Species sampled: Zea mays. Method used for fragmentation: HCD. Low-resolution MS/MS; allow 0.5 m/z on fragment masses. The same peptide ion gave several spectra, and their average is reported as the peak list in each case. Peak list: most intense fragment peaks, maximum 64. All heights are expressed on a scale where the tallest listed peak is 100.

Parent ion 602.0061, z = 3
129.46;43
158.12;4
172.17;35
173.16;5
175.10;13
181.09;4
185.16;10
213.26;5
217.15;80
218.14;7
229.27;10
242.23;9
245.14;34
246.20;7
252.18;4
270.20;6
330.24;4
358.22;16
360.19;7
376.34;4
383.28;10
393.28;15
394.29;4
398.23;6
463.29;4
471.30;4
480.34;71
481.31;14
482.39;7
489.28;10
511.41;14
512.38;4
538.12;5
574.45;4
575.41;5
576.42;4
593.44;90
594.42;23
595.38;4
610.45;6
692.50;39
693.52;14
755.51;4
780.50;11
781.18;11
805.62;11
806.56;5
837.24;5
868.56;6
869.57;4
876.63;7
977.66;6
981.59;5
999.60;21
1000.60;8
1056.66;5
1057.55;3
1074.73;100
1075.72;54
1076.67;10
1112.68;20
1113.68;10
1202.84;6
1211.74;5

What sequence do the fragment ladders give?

The precursor is at m/z 602.0061, its charge is 3+, and its neutral mass is 1802.996 Da.

For the y series, read from the C-terminus and start from water plus a proton (19.018):
y1 175.10: +156.08 = R
y3 393.28: +218.18 = a gap that could be A + F, or A + M(+15.99), or C + D, or M + S
y4 480.34: +87.06 = S
y5 593.44: +113.10 = L/I
y6 692.50: +99.06 = V
y7 805.62: +113.12 = L/I
y8 876.63: +71.01 = A
y9 977.66: +101.03 = T
y10 1074.73: +97.07 = P
y11 1202.84: +128.11 = K/Q
What is left from the last y ion to MH+: 601.16 = an open gap

b ions, from the N-terminus, starting at a proton (1.007):
b2 245.14: +244.13 = a gap that could be D + E, or F + P, or L/I + M, or M(+15.99) + P
b3 360.19: +115.05 = D
b4 489.28: +129.09 = E
b? 999.60: +510.32 = an open gap
b? 1112.68: +113.08 = L/I
b? 1211.74: +99.06 = V

Given the precursor mass, the b ion at 489.28 and the y ion at 1202.84 break bonds that are 112.89 apart: L/I

Result: [244.13 Da]DEL(K/Q)PTALVLS[218.18 Da]R, incomplete where a mass is shown. Each L may be isoleucine.

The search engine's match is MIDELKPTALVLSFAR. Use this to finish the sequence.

244.13 = MI (calculated 244.125)
218.18 = FA (calculated 218.106)
The peptide's calculated mass is 1802.996 Da.

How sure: near certain
Marked peaks:
y1-NH3+	158.12
y1+	175.10
a2+	217.15
y2-NH3+	229.27
b2+	245.14
b3+	360.19
y3-NH3+	376.34
y3+	393.28
y3+ 13C	394.29
y4-NH3+	463.29
b4-H2O+	471.30
y4+	480.34
y4+ 13C	481.31
b4+	489.28
y10++	538.12
y5-H2O+	575.41
y5+	593.44
y5+ 13C	594.42
y6+	692.50
y6+ 13C	693.52
y7+	805.62
y15++	837.24
y8+	876.63
y9+	977.66
b9-H2O+	981.59
b9+	999.60
b9+ 13C	1000.60
y10-H2O+	1056.66
y10-H2O+ 13C	1057.55
y10+	1074.73
y10+ 13C	1075.72
b10+	1112.68
b10+ 13C	1113.68
y11+	1202.84
b11+	1211.74